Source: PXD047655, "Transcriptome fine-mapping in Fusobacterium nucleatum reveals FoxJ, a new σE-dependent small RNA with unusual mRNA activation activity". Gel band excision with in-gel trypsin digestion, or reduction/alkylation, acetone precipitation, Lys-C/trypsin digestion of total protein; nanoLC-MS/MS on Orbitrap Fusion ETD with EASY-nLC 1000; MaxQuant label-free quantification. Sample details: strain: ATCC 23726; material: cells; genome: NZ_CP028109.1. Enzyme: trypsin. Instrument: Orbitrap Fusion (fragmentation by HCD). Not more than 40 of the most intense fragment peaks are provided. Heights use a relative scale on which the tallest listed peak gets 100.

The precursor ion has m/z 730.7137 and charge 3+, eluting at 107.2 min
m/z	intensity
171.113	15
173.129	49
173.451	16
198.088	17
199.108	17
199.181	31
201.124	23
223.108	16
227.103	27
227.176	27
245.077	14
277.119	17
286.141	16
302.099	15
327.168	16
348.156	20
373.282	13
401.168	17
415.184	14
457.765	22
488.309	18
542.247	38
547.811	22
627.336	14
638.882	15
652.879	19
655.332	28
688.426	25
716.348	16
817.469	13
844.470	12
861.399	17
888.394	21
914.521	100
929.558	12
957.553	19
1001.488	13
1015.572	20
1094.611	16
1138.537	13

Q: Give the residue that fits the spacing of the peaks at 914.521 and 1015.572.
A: gap=101.051; residue=threonine (T); residue mass=101.048

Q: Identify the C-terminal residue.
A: Lysine (K)

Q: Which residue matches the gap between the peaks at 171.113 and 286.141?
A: gap=115.028; residue=aspartate (D); residue mass=115.027

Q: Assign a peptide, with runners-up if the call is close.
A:
1. IGDEVFEAVNTTPESLDLIK: 99%

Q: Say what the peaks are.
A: 171.113 b2, 286.141 b3, 302.099 GDE internal, 348.156 FEA internal, 373.282 y3, 401.168 GDEV internal, 415.184 b4, 457.765 y8 2+, 488.309 y4, 542.247 PESLD internal, 655.332 PESLDL internal, 688.426 y6, 817.469 y7, 861.399 b8, 914.521 y8, 1015.572 y9